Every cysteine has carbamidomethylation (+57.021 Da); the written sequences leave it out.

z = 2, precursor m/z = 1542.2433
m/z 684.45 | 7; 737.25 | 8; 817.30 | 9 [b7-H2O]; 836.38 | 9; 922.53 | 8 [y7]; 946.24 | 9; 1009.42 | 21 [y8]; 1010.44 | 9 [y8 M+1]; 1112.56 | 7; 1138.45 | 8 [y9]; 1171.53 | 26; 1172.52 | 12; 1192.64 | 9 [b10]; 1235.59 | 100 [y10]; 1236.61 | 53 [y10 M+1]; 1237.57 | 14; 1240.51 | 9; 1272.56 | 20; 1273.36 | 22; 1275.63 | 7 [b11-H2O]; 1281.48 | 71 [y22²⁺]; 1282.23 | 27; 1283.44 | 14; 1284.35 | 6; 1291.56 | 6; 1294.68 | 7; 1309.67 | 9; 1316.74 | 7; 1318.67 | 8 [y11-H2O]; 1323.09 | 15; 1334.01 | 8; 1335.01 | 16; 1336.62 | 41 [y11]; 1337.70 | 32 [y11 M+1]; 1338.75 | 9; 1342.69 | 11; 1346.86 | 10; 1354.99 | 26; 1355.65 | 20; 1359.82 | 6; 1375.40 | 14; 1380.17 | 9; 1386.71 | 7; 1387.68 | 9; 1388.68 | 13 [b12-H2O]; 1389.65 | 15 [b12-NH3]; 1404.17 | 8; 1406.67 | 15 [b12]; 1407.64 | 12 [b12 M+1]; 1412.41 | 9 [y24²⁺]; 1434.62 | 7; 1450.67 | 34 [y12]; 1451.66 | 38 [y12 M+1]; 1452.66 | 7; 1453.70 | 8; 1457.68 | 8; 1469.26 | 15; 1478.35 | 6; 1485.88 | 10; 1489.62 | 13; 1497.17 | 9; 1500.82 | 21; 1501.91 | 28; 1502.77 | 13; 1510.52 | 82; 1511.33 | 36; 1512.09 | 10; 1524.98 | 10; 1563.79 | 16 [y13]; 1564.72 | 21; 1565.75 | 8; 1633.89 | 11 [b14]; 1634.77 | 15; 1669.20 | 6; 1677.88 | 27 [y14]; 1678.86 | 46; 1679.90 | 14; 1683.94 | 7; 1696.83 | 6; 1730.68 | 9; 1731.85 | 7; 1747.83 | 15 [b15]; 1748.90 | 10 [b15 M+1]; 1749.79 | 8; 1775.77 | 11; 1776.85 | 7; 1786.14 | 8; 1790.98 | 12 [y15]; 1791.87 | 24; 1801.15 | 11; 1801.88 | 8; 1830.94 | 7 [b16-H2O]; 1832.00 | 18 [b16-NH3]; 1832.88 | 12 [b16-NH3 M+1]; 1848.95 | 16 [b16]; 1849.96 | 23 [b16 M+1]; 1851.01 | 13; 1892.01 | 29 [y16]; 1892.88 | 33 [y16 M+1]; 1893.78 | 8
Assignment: FLDM(+15.99)PQSPLFTLNLNTPESWM(+15.99)VESVR
Estimated probability: 0.99
Mods: oxidation on M4 and oxidation on M21; Formula: C138H211N33O43S2; Intensity explained: 45%; Bond coverage: 12 of 25; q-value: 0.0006; Organism: Equus caballus

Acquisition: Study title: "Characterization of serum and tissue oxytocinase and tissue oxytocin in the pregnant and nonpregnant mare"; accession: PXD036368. Species sampled: Equus caballus. The proteins had been digested by trypsin. For these measurements the instrument was Orbitrap Fusion. Fragment tolerance: 0.5 m/z.